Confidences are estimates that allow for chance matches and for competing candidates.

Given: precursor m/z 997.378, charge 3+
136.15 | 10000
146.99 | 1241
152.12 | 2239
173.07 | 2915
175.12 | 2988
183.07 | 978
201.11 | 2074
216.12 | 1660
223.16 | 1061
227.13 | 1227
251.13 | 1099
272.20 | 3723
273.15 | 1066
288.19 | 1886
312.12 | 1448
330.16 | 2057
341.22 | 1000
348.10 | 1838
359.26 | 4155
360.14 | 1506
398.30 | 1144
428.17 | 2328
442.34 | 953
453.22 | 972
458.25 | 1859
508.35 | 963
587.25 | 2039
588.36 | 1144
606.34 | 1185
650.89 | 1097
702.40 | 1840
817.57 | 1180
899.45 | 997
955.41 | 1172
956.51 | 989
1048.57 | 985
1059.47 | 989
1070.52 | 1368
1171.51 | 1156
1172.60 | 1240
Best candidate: unidentified

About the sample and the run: The analysed material came from Mus musculus. Tandem mass spectra were obtained on Orbitrap Fusion Lumos. Fragments were measured at unit resolution, so match them within 0.5 m/z.